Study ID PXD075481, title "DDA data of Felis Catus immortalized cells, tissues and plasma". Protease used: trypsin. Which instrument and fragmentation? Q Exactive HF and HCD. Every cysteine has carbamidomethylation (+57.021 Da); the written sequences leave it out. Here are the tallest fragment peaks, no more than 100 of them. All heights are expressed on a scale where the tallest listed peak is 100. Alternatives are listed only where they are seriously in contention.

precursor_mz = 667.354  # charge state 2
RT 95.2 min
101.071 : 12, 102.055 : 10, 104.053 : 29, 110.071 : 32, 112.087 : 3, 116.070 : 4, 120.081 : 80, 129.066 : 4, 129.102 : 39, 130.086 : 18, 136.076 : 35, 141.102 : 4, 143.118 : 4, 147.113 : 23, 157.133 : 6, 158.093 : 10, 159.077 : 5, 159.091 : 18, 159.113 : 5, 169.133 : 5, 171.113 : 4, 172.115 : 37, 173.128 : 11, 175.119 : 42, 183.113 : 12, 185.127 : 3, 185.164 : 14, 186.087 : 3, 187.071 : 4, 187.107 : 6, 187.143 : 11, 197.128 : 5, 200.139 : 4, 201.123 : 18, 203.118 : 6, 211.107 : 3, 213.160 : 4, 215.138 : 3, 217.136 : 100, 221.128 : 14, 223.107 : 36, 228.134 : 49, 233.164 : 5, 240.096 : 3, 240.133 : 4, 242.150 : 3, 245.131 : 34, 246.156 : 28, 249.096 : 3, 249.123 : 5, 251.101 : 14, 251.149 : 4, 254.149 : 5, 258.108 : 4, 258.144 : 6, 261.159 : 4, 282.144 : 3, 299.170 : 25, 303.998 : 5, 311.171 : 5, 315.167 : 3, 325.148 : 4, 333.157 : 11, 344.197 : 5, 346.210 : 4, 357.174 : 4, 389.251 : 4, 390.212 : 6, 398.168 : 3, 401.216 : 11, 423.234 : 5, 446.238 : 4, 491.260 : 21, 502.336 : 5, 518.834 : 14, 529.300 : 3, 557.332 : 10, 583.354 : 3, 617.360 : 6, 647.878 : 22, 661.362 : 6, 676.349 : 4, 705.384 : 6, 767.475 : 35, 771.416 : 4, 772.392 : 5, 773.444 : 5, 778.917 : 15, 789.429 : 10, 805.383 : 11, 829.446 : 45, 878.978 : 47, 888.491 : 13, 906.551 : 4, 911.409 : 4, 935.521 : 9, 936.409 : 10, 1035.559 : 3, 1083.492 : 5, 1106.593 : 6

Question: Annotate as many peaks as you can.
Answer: 147.11 = y1+; 390.21 = y3+; 491.26 = y4+; 661.36 = y6+; 789.43 = y7+; 888.49 = y8+; 1035.56 = y9+; 1106.59 = y10+; 228.13 = b2+; 299.17 = b3+; 446.24 = b4+; 129.10 = y1-H2O+; 130.09 = y1-NH3+; 771.42 = y7-H2O+; 772.39 = y7-NH3+; 211.11 = b2-NH3+; 282.14 = b3-NH3+; 200.14 = a2+; 240.13 = VTG-H2O internal; 258.14 = VTG internal; 333.16 = NAF internal; 101.07 = Imm-Q; 120.08 = Imm-F; 159.09 = Imm-W

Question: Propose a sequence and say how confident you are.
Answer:
* INAFVQAVTGWK (0.90)

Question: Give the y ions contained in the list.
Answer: y1, y3, y4, y6, y7, y8, y9 and y10.

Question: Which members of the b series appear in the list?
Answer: b2, b3 and b4.